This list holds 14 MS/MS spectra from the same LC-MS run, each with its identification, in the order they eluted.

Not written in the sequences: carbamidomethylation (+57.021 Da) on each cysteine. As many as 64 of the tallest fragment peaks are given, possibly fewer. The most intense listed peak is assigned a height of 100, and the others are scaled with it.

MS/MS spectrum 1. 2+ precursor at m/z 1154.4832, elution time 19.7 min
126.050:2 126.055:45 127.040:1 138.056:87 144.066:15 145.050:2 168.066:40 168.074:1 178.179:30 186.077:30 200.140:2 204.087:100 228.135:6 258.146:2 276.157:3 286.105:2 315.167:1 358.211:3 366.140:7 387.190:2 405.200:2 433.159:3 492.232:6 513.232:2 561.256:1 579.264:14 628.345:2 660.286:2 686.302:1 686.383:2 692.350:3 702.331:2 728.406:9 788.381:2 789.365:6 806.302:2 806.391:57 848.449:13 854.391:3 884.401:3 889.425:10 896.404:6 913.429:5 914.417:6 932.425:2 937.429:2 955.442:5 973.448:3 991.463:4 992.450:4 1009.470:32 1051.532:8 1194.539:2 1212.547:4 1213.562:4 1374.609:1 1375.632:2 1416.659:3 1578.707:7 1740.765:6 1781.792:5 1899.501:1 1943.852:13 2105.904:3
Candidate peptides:
#1 N(+1501.56)ISSEEK (confidence 0.90)
Calculated monoisotopic mass: 2306.9371 Da
Annotation:
m/z 138.056: HexNAc fragment oxonium
m/z 144.066: HexNAc fragment oxonium
m/z 168.066: HexNAc-2H2O oxonium
m/z 186.077: HexNAc-H2O oxonium
m/z 200.140: a2
m/z 204.087: HexNAc oxonium
m/z 228.135: b2
m/z 258.146: y2-H2O
m/z 276.157: y2
m/z 315.167: b3
m/z 366.140: HexHexNAc oxonium
m/z 387.190: y3-H2O
m/z 405.200: y3
m/z 433.159: internal SSEE
m/z 492.232: y4
m/z 513.232: b5-H2O
m/z 561.256: y5-H2O
m/z 579.264: y5
m/z 660.286: b6
m/z 692.350: y6
m/z 806.391: Y0
m/z 1009.470: Y1
m/z 1212.547: Y2
m/z 1374.609: Y3

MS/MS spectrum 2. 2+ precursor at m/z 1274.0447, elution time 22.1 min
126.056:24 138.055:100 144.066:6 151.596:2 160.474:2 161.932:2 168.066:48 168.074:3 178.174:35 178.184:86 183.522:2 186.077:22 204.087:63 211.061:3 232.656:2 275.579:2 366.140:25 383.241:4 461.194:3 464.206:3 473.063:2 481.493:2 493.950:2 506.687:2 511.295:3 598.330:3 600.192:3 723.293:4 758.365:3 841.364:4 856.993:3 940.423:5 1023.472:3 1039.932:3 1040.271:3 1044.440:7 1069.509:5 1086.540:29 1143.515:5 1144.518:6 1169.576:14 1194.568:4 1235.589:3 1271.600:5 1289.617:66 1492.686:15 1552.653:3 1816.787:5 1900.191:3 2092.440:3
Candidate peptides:
#1 TLN(+1460.53)CSGAHVK (confidence 0.90)
Calculated monoisotopic mass: 2546.0576 Da
Annotation:
m/z 138.055: HexNAc fragment oxonium
m/z 144.066: HexNAc fragment oxonium
m/z 168.066: HexNAc-2H2O oxonium
m/z 186.077: HexNAc-H2O oxonium
m/z 204.087: HexNAc oxonium
m/z 366.140: HexHexNAc oxonium
m/z 383.241: y3
m/z 511.295: y5
m/z 598.330: y6
m/z 758.365: y7
m/z 841.364: b8
m/z 940.423: b9
m/z 1086.540: Y0
m/z 1289.617: Y1
m/z 1492.686: Y2
m/z 1816.787: Y4

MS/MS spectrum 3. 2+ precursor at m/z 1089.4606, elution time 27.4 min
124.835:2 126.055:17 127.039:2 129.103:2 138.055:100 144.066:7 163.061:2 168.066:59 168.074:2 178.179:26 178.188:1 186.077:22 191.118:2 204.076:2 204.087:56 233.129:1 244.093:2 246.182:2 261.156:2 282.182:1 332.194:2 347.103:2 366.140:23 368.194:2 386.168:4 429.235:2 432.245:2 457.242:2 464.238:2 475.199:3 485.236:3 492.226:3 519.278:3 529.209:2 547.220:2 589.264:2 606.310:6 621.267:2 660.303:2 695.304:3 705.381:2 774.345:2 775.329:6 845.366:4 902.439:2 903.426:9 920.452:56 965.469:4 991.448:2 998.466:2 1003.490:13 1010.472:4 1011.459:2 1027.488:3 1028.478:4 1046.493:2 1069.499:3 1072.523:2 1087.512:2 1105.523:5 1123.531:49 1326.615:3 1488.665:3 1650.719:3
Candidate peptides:
#1 LSVECAN(+1257.45)K (confidence 0.90)
Calculated monoisotopic mass: 2176.8927 Da
Annotation:
m/z 129.103: y1-H2O
m/z 138.055: HexNAc fragment oxonium
m/z 144.066: HexNAc fragment oxonium
m/z 168.066: HexNAc-2H2O oxonium
m/z 186.077: HexNAc-H2O oxonium
m/z 204.087: HexNAc oxonium
m/z 261.156: y2
m/z 282.182: b3-H2O
m/z 332.194: y3
m/z 366.140: HexHexNAc oxonium
m/z 429.235: b4
m/z 475.199: y4-NH3
m/z 492.226: y4
m/z 589.264: b5
m/z 621.267: y5
m/z 660.303: b6
m/z 774.345: b7
m/z 920.452: Y0
m/z 1123.531: Y1
m/z 1326.615: Y2
m/z 1488.665: Y3
m/z 1650.719: Y4

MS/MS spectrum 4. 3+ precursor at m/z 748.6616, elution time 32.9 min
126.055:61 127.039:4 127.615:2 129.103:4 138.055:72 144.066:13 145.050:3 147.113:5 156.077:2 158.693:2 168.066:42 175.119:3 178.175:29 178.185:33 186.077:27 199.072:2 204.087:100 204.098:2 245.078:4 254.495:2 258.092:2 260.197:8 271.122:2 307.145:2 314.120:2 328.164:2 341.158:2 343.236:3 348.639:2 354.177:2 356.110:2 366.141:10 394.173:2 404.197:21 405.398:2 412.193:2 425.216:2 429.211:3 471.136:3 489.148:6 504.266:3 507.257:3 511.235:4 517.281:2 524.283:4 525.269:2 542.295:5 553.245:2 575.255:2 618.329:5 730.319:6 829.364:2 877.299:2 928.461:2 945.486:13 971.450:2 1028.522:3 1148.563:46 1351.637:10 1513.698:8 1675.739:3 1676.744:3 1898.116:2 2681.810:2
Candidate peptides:
#1 GGN(+1298.48)VTLPCK (confidence 0.90)
Calculated monoisotopic mass: 2242.9509 Da
Annotation:
m/z 129.103: y1-H2O
m/z 138.055: HexNAc fragment oxonium
m/z 144.066: HexNAc fragment oxonium
m/z 147.113: y1
m/z 168.066: HexNAc-2H2O oxonium
m/z 186.077: HexNAc-H2O oxonium
m/z 204.087: HexNAc oxonium
m/z 258.092: internal PC
m/z 307.145: y2
m/z 328.164: b4
m/z 366.141: HexHexNAc oxonium
m/z 404.197: y3
m/z 429.211: b5
m/z 517.281: y4
m/z 524.283: b6-H2O
m/z 525.269: b6-NH3
m/z 542.295: b6
m/z 618.329: y5
m/z 945.486: Y0
m/z 1148.563: Y1
m/z 1351.637: Y2
m/z 1513.698: Y3
m/z 1675.739: Y4
m/z 1676.744: Y4 iso1

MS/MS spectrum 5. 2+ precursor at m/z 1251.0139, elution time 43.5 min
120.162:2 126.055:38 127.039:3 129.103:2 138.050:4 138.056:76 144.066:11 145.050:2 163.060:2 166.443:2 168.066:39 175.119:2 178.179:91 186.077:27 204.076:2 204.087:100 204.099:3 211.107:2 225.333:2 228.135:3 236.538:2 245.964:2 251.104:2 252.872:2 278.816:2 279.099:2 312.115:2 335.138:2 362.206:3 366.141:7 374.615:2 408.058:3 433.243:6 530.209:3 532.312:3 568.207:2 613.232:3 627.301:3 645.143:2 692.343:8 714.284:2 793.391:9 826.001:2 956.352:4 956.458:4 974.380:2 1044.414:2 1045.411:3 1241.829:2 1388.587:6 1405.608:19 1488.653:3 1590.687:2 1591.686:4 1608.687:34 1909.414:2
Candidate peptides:
#1 DYGNYTCVATNK, glycosylated (about 1095 Da of glycan, composition uncertain) (confidence 0.90)
Annotation:
m/z 129.103: y1-H2O
m/z 138.056: HexNAc fragment oxonium
m/z 144.066: HexNAc fragment oxonium
m/z 168.066: HexNAc-2H2O oxonium
m/z 186.077: HexNAc-H2O oxonium
m/z 204.087: HexNAc oxonium
m/z 251.104: a2
m/z 279.099: b2
m/z 335.138: internal YGN
m/z 362.206: y3
m/z 366.141: HexHexNAc oxonium
m/z 433.243: y4
m/z 532.312: y5
m/z 613.232: b5
m/z 692.343: y6
m/z 793.391: y7
m/z 956.352: b8-NH3
m/z 956.458: y8
m/z 1044.414: b9
m/z 1405.608: Y0
m/z 1608.687: Y1

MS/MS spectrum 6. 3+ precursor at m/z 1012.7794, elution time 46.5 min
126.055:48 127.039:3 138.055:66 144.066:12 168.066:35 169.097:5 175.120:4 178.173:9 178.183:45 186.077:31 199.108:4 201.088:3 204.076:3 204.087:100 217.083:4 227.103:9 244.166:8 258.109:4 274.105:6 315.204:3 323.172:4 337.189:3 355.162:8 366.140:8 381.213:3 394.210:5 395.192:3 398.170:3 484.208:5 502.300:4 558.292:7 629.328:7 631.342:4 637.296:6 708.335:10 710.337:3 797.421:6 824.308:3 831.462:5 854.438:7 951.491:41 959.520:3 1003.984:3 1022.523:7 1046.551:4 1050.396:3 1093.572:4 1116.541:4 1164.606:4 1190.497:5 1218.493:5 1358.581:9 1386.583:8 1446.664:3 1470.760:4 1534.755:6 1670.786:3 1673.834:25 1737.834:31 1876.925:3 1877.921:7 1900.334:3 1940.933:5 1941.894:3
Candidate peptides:
#1 VQN(+1501.56)M(+15.99)SQSIEVLDR (confidence 0.90)
Calculated monoisotopic mass: 3035.3010 Da
Annotation:
m/z 138.055: HexNAc fragment oxonium
m/z 144.066: HexNAc fragment oxonium
m/z 168.066: HexNAc-2H2O oxonium
m/z 175.120: y1
m/z 186.077: HexNAc-H2O oxonium
m/z 204.087: HexNAc oxonium
m/z 366.140: HexHexNAc oxonium
m/z 502.300: y4
m/z 631.342: y5
m/z 831.462: y7
m/z 959.520: y8
m/z 1046.551: y9
m/z 1534.755: Y0
m/z 1737.834: Y1
m/z 1940.933: Y2

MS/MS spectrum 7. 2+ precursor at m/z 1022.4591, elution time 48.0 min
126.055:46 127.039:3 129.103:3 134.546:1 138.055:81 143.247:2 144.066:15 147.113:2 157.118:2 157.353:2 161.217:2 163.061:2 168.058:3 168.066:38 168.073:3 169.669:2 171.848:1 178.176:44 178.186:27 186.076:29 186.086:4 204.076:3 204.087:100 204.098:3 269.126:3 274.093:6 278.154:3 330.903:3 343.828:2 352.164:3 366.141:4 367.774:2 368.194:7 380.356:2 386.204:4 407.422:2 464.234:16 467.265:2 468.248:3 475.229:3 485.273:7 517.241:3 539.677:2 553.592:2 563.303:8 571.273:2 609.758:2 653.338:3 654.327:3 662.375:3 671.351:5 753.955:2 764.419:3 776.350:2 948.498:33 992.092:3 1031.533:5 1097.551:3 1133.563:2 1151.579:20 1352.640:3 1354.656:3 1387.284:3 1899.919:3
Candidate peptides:
#1 NATVVWMK carrying about 1095 Da of N-glycan of unsettled composition (confidence 0.90)
Annotation:
m/z 129.103: y1-H2O
m/z 138.055: HexNAc fragment oxonium
m/z 144.066: HexNAc fragment oxonium
m/z 147.113: y1
m/z 168.066: HexNAc-2H2O oxonium
m/z 186.076: HexNAc-H2O oxonium
m/z 186.086: b2
m/z 204.087: HexNAc oxonium
m/z 269.126: b3-H2O
m/z 278.154: y2
m/z 366.141: HexHexNAc oxonium
m/z 368.194: b4-H2O
m/z 386.204: b4
m/z 464.234: y3
m/z 467.265: b5-H2O
m/z 468.248: b5-NH3
m/z 485.273: b5
m/z 563.303: y4
m/z 653.338: b6-H2O
m/z 654.327: b6-NH3
m/z 662.375: y5
m/z 671.351: b6
m/z 948.498: Y0
m/z 1151.579: Y1
m/z 1354.656: Y2

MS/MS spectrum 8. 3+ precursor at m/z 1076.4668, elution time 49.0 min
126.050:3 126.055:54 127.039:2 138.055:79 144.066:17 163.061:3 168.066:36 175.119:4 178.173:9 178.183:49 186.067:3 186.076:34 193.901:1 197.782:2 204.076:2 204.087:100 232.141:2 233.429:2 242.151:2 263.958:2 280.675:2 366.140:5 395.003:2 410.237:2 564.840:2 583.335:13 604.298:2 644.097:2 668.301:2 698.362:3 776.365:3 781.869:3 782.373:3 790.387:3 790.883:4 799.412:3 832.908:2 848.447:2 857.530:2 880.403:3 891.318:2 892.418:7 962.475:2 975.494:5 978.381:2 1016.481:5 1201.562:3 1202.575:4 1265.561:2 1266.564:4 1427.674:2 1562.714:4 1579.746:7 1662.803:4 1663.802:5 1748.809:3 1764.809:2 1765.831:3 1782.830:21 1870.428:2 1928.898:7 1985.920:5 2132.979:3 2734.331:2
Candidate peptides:
#1 IQDFNYTDHTLGR plus an N-glycan near 1648 Da; its composition is open (confidence 0.90)
Annotation:
m/z 138.055: HexNAc fragment oxonium
m/z 144.066: HexNAc fragment oxonium
m/z 168.066: HexNAc-2H2O oxonium
m/z 175.119: y1
m/z 186.076: HexNAc-H2O oxonium
m/z 204.087: HexNAc oxonium
m/z 232.141: y2
m/z 242.151: b2
m/z 366.140: HexHexNAc oxonium
m/z 583.335: y5
m/z 698.362: y6
m/z 790.387: Y0++
m/z 790.883: Y0++ iso1
m/z 799.412: y7
m/z 962.475: y8
m/z 1579.746: Y0
m/z 1782.830: Y1
m/z 1928.898: Y1+Fuc
m/z 1985.920: Y2

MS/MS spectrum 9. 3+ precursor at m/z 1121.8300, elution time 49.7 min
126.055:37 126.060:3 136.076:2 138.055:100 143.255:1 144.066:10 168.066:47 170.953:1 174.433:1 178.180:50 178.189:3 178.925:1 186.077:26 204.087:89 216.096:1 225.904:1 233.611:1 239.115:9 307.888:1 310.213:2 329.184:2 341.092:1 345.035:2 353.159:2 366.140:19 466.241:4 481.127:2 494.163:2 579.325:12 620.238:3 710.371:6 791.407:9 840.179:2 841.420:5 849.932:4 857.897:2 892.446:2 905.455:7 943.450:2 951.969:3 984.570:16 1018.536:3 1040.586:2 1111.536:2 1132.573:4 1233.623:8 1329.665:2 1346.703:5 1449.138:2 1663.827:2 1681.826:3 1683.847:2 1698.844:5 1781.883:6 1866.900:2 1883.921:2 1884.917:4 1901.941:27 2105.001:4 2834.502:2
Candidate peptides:
#1 THN(+1663.61)LTNLNPDLQYR picked at isotope +1 (confidence 0.90)
Calculated monoisotopic mass: 3361.4567 Da
Annotation:
m/z 136.076: Y immonium
m/z 138.055: HexNAc fragment oxonium
m/z 144.066: HexNAc fragment oxonium
m/z 168.066: HexNAc-2H2O oxonium
m/z 186.077: HexNAc-H2O oxonium
m/z 204.087: HexNAc oxonium
m/z 239.115: b2
m/z 329.184: internal NLT
m/z 353.159: b3
m/z 366.140: HexHexNAc oxonium
m/z 466.241: b4
m/z 579.325: y4
m/z 791.407: y6
m/z 849.932: Y0++
m/z 905.455: y7
m/z 1018.536: y8
m/z 1132.573: y9
m/z 1233.623: b11
m/z 1329.665: y11-NH3
m/z 1346.703: y11
m/z 1698.844: Y0
m/z 1901.941: Y1
m/z 2105.001: Y2

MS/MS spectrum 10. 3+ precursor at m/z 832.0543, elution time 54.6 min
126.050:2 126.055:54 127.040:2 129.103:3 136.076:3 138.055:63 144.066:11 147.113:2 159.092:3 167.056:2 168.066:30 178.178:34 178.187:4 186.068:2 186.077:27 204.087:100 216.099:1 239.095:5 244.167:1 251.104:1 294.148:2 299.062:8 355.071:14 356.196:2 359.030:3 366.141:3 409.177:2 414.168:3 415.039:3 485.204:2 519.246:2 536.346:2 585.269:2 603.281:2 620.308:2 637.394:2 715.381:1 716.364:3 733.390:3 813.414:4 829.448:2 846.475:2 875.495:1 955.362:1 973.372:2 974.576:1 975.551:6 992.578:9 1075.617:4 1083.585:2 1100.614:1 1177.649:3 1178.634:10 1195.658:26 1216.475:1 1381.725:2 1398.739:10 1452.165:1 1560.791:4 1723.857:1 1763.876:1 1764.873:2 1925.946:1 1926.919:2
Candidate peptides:
#1 QN(+1501.56)ITYLLK (confidence 0.90)
Calculated monoisotopic mass: 2493.1256 Da
Annotation:
m/z 129.103: y1-H2O
m/z 136.076: Y immonium
m/z 138.055: HexNAc fragment oxonium
m/z 144.066: HexNAc fragment oxonium
m/z 147.113: y1
m/z 168.066: HexNAc-2H2O oxonium
m/z 186.077: HexNAc-H2O oxonium
m/z 204.087: HexNAc oxonium
m/z 356.196: b3
m/z 366.141: HexHexNAc oxonium
m/z 536.346: y4
m/z 603.281: b5-NH3
m/z 620.308: b5
m/z 637.394: y5
m/z 715.381: b6-H2O
m/z 716.364: b6-NH3
m/z 733.390: b6
m/z 829.448: b7-NH3
m/z 846.475: b7
m/z 992.578: Y0
m/z 1195.658: Y1
m/z 1398.739: Y2
m/z 1560.791: Y3

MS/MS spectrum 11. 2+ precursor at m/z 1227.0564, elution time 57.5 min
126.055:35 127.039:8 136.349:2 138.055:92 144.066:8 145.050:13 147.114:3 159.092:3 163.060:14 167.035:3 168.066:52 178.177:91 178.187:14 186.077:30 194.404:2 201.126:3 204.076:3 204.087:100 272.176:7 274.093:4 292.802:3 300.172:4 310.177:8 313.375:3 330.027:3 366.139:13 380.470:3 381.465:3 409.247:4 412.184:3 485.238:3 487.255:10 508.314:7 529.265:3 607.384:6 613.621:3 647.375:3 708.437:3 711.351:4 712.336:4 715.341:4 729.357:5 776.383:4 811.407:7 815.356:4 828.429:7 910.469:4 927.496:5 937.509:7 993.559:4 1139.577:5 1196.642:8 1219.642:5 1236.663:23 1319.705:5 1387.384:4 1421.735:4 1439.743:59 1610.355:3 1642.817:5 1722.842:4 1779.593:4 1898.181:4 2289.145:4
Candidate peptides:
#1 WINDTVVVYK with an N-glycan of about 1216 Da, composition not settled (confidence 0.90)
Annotation:
m/z 138.055: HexNAc fragment oxonium
m/z 144.066: HexNAc fragment oxonium
m/z 147.114: y1
m/z 159.092: W immonium
m/z 168.066: HexNAc-2H2O oxonium
m/z 186.077: HexNAc-H2O oxonium
m/z 201.126: internal TV
m/z 204.087: HexNAc oxonium
m/z 272.176: a2
m/z 300.172: b2
m/z 310.177: y2
m/z 366.139: HexHexNAc oxonium
m/z 409.247: y3
m/z 508.314: y4
m/z 607.384: y5
m/z 708.437: y6
m/z 711.351: b6-H2O
m/z 712.336: b6-NH3
m/z 729.357: b6
m/z 811.407: b7-NH3
m/z 828.429: b7
m/z 910.469: b8-NH3
m/z 927.496: b8
m/z 937.509: y8
m/z 1236.663: Y0
m/z 1439.743: Y1
m/z 1642.817: Y2

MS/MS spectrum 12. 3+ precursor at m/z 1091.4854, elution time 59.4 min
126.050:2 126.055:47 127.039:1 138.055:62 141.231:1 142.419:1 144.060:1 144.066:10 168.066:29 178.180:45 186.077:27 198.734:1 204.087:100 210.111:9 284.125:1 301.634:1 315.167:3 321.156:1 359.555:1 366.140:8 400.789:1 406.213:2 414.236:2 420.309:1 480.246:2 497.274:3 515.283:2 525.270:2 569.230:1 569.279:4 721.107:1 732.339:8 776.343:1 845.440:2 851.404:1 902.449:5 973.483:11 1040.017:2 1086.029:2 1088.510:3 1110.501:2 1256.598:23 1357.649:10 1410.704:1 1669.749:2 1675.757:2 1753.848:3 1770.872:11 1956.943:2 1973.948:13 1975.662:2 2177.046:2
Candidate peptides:
#1 ISN(+1501.56)VTPADAGIYYCVK (confidence 0.90)
Calculated monoisotopic mass: 3271.4212 Da
Annotation:
m/z 138.055: HexNAc fragment oxonium
m/z 144.066: HexNAc fragment oxonium
m/z 168.066: HexNAc-2H2O oxonium
m/z 186.077: HexNAc-H2O oxonium
m/z 204.087: HexNAc oxonium
m/z 284.125: internal PAD
m/z 315.167: b3
m/z 366.140: HexHexNAc oxonium
m/z 406.213: y3
m/z 414.236: b4
m/z 497.274: b5-H2O
m/z 515.283: b5
m/z 525.270: internal PADAGI
m/z 569.279: y4
m/z 732.339: y5
m/z 902.449: y7
m/z 973.483: y8
m/z 1088.510: y9
m/z 1256.598: y11
m/z 1357.649: y12
m/z 1770.872: Y0
m/z 1973.948: Y1
m/z 2177.046: Y2

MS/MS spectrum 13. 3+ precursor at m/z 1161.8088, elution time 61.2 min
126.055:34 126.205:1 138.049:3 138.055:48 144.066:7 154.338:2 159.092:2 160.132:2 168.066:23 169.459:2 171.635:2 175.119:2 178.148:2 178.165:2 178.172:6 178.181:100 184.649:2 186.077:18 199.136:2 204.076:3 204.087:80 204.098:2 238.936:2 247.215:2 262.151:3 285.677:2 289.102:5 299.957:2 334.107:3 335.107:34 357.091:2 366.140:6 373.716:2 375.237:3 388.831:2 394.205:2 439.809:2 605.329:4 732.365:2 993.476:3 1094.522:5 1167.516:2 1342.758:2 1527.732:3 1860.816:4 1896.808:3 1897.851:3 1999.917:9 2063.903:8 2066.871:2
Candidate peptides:
#1 DAM(+15.99)VGN(+1622.58)YTCEVTELSR (confidence 0.90)
Calculated monoisotopic mass: 3482.3846 Da
Annotation:
m/z 138.055: HexNAc fragment oxonium
m/z 144.066: HexNAc fragment oxonium
m/z 168.066: HexNAc-2H2O oxonium
m/z 175.119: y1
m/z 186.077: HexNAc-H2O oxonium
m/z 204.087: HexNAc oxonium
m/z 262.151: y2
m/z 334.107: b3
m/z 366.140: HexHexNAc oxonium
m/z 375.237: y3
m/z 605.329: y5
m/z 993.476: y8
m/z 1094.522: y9
m/z 1527.732: y13
m/z 1860.816: Y0
m/z 2063.903: Y1

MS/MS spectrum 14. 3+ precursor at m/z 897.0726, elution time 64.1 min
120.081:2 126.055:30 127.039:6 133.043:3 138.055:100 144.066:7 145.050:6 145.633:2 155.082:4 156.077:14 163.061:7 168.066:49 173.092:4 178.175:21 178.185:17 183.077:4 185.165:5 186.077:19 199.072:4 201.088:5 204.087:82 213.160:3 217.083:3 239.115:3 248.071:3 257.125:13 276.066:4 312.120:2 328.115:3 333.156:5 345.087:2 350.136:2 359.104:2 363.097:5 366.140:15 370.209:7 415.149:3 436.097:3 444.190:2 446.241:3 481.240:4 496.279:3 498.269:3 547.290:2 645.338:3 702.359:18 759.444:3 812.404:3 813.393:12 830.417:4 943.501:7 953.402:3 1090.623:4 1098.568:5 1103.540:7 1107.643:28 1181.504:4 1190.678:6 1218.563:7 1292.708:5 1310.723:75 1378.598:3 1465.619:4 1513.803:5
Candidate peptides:
#1 VLTLAN(+1581.56)FTTK (confidence 0.90)
Calculated monoisotopic mass: 2688.1886 Da
Annotation:
m/z 120.081: F immonium
m/z 138.055: HexNAc fragment oxonium
m/z 144.066: HexNAc fragment oxonium
m/z 168.066: HexNAc-2H2O oxonium
m/z 185.165: a2
m/z 186.077: HexNAc-H2O oxonium
m/z 204.087: HexNAc oxonium
m/z 213.160: b2
m/z 333.156: internal ANF
m/z 366.140: HexHexNAc oxonium
m/z 446.241: internal LANF
m/z 496.279: y4
m/z 759.444: b7
m/z 1107.643: Y0
m/z 1310.723: Y1
m/z 1513.803: Y2

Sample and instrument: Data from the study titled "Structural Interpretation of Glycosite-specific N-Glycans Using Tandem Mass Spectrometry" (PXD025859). Experimental condition: organism: Mus musculus; material: brain; treatment: fucosidase. The protease used was trypsin. How were the spectra acquired? On Orbitrap Fusion Lumos, using HCD.